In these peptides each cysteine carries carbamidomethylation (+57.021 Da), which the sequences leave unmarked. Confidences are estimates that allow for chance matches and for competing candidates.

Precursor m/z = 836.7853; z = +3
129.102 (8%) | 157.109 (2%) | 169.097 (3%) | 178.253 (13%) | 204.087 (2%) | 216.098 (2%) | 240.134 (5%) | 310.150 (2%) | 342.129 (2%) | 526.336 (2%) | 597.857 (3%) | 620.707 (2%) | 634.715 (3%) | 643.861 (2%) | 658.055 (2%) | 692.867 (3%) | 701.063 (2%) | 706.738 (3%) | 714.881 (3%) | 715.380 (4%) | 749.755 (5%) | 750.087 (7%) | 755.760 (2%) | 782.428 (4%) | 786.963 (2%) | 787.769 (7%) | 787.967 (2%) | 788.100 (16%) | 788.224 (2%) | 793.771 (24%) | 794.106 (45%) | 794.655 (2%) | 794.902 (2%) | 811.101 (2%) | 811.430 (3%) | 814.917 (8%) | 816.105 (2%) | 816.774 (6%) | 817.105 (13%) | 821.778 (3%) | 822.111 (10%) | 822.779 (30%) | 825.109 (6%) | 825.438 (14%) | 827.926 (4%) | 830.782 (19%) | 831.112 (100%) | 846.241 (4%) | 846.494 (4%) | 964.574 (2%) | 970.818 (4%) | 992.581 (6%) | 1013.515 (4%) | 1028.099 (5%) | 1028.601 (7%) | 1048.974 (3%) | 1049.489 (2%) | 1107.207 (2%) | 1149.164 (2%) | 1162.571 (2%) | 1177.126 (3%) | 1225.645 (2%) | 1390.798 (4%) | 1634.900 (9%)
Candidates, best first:
  RAAQLAIRVTNPNARLRSEENE, uncertain, 60%
  something unlisted, uncertain, 40%
Observed mass: 2507.334 Da
Fragment ions: 597.86 b11^2+, 814.92 y14^2+, 830.78 p-H2O^3+, 831.11 p-NH3^3+

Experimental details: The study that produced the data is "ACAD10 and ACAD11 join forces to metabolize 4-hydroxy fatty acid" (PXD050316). Species of origin: Homo sapiens. The sample: material: cell lysate affinity pull-down; extract: anti-HA pull-down. The enzyme used for digestion was Glu-C. Fragmentation was carried out by HCD, with Orbitrap Fusion Lumos as the instrument.